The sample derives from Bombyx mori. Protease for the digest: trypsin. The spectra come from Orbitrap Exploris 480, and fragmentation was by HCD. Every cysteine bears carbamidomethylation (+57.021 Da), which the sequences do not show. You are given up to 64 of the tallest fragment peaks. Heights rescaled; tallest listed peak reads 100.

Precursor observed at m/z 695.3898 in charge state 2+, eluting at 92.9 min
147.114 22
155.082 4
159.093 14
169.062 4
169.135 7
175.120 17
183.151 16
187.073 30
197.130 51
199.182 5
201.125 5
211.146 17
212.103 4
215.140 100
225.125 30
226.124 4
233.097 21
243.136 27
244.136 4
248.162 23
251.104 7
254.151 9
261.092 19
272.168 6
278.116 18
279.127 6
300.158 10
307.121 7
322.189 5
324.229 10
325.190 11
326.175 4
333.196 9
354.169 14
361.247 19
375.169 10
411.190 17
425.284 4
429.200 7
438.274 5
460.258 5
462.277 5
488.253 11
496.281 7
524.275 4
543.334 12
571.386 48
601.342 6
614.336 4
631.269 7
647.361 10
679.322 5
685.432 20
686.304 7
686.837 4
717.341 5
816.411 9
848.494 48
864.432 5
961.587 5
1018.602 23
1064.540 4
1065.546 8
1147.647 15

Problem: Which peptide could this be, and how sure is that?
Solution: ELEGIYNPIITK (99%)

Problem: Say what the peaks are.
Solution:
a2 215.14
y5 571.39
y7 848.49
int EG 187.07
b2-H2O 225.13
b2 243.14
y9 1018.60
y2 248.16
y1 147.11
y6 685.43
y3 361.25
int YN 278.12
int PI 211.15
b4-H2O 411.19
int PI-CO 183.15
y10 1147.65
b3-H2O 354.17
int IYNP 488.25
int NPI 325.19
int PII 324.23
int LEG 300.16
int YNP 375.17
b4 429.20
int NPII 438.27
y8 961.59
b2 iso1 244.14
b5-H2O 524.28
int NP 212.10
int EG-H2O 169.06

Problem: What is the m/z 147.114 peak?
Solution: m/z: 147.114 | Ion: y1 | Description: the last residue (K), charge 1+